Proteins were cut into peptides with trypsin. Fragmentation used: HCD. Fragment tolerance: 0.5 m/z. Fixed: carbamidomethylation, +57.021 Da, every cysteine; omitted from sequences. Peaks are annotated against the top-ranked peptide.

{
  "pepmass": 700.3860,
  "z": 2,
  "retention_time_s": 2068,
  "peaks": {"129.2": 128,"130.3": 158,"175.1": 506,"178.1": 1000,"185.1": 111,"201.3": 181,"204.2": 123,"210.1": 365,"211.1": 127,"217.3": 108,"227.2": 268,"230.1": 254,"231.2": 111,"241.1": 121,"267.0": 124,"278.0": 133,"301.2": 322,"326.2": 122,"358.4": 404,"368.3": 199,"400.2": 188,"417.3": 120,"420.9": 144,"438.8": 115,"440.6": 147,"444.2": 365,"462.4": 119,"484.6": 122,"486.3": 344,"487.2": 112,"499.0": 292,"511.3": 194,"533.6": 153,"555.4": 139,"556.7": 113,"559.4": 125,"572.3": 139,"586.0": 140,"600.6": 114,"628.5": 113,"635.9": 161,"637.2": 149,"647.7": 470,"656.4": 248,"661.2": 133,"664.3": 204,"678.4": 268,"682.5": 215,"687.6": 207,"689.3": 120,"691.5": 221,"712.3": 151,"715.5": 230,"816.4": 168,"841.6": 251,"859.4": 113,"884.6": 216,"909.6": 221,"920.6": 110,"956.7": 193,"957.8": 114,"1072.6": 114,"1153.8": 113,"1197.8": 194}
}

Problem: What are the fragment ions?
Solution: 175.1 y_1, 444.2 y_4, 559.4 y_5, 715.5 y_6, 358.4 y_6²⁺, 586.0 y_11²⁺, 230.1 b_2, 301.2 b_3, 400.2 b_4, 841.6 b_8, 691.5 p-H2O²⁺

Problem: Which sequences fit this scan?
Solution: TQAVVADRDGVIR 0.99

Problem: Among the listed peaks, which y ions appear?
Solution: y1, y4, y5, y6 and y11.

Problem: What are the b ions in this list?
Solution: b2, b3, b4 and b8.

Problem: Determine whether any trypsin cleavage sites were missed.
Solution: Yes, 1; the enzyme did not cut after R8.

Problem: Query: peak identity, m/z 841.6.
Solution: For m/z 841.6, the assignment is b_8: the first 8 residues (TQAVVADR), charge 1+.